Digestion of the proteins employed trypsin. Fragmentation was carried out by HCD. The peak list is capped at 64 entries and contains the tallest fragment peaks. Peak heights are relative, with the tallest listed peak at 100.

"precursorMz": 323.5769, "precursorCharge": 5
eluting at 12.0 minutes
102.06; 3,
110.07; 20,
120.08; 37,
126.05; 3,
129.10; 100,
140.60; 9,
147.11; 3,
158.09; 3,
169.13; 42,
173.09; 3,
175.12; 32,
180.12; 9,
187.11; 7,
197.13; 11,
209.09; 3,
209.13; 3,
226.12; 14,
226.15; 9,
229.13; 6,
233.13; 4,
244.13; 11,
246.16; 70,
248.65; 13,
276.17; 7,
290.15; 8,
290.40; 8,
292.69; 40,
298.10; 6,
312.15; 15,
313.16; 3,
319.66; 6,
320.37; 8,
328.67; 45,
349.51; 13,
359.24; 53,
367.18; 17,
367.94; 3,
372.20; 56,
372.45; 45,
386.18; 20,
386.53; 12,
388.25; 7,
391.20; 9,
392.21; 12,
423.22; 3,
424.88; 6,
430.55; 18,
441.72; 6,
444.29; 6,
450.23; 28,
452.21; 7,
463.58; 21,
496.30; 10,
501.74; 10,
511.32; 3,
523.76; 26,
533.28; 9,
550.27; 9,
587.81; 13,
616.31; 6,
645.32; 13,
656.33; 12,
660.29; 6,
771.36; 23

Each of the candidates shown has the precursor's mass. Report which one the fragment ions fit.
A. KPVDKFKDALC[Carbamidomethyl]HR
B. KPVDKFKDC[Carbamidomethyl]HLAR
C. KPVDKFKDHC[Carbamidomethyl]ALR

Answer: B
Matched b and y ions stand at 14 for A, 19 for B and 16 for C.

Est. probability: 0.99
Labelled peaks: 110.07 imm(H); 120.08 imm(F); 158.09 y1-17; 169.13 int PV-28; 175.12 y1; 180.12 y3^2; 197.13 int PV; 209.13 b2-17; 226.15 b2; 229.13 y2-17; 244.13 int DK; 246.16 y2; 248.65 y4^2; 276.17 int KF; 298.10 int C[Carbamidomethyl]H; 312.15 int PVD; 328.67 y5^2; 349.51 y8^3; 359.24 y3; 386.18 y6^2; 391.20 int DKF; 392.21 y9^3; 423.22 b4-17; 430.55 y10^3; 441.72 y7-17^2; 450.23 y7^2; 463.58 y11^3; 496.30 y4; 523.76 y8^2; 587.81 y9^2; 645.32 y10^2; 656.33 y5; 771.36 y6